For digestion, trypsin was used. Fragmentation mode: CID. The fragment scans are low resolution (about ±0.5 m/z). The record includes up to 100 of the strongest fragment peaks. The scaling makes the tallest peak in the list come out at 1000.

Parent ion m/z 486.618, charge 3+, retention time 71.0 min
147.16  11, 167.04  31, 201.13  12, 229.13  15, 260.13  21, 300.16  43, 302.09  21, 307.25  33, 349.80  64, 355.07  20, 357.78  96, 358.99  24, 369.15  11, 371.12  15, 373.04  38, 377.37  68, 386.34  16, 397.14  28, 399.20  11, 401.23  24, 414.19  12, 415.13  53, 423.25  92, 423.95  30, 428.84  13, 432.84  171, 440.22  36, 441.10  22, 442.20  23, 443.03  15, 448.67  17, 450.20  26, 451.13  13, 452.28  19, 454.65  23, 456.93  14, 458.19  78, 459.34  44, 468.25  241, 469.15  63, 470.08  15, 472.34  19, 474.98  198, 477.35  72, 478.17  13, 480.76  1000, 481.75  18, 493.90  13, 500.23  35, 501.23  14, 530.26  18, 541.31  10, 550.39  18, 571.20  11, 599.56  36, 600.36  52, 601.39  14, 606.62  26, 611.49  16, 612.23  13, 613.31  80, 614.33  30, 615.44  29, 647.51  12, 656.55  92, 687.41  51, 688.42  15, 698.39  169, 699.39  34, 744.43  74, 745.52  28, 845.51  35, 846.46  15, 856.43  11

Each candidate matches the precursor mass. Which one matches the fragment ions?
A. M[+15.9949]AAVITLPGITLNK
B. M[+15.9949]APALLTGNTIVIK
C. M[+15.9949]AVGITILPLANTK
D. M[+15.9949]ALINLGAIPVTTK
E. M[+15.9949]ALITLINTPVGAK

The answer is M[+15.9949]APALLTGNTIVIK, option B.

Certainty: almost certain, 99%
Fragment matches: 260.13 is y2, 687.41 is y6, 744.43 is y7, 845.51 is y8, 423.25 is y8^2, 500.23 is b5, 613.31 is b6, 357.78 is b7^2, 656.55 is b13^2, 480.76 is p-H2O^3, 501.23 is b5 iso1, 614.33 is b6 iso1, 688.42 is y6 iso1, 745.52 is y7 iso1, 846.46 is y8 iso1